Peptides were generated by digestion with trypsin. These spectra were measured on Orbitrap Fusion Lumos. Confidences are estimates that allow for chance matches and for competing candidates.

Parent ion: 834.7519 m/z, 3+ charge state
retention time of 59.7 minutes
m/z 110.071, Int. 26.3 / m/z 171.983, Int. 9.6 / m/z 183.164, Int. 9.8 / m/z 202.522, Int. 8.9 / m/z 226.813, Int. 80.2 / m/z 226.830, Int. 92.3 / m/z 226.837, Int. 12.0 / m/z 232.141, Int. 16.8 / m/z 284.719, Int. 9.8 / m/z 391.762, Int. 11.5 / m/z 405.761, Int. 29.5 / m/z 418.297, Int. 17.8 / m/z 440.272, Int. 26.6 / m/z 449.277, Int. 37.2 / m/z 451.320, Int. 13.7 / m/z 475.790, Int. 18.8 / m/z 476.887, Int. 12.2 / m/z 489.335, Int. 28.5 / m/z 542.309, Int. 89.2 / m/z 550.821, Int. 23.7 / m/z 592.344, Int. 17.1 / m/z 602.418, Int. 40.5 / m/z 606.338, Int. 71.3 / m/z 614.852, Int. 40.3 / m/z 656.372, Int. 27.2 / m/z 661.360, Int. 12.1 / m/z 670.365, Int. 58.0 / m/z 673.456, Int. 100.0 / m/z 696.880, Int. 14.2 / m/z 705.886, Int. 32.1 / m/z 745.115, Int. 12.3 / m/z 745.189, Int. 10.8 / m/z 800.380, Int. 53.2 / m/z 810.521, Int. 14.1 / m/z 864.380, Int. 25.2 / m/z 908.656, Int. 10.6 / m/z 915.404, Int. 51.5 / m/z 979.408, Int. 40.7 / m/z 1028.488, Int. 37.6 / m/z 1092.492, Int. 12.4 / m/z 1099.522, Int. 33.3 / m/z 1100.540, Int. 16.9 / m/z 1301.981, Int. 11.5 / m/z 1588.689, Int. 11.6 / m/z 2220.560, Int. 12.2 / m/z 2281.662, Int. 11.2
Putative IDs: {"(+304.21)-LAIAHSADQQALN(+0.98)GGQM(+15.99)GWGR": 0.70, "(+304.21)-LAIAHSADQQALN(+0.98)GGQMGW(+15.99)GR": 0.30}
Too few site-determining ions to place the modification firmly.
Precursor neutral mass: 2501.234 Da
Fragment assignments (top candidate): 673.456 is b4, 542.309 is b8^2+, 606.338 is b9^2+, 670.365 is b10^2+, 800.380 is y8-CH4SO, 915.404 is y17^2+, 979.408 is y9, 602.418 is b3, 1028.488 is y10-CH4SO, 449.277 is b6^2+, 1099.522 is y11-CH4SO, 705.886 is b11^2+, 405.761 is b5^2+, 489.335 is b2, 440.272 is b6-H2O^2+, 110.071 is imm(H), 864.380 is y8, 475.790 is b7-H2O^2+, 418.297 is b1, 232.141 is y2, 696.880 is b11-H2O^2+, 810.521 is b5, 1092.492 is y10, 661.360 is b10-H2O^2+, 1588.689 is y15-NH3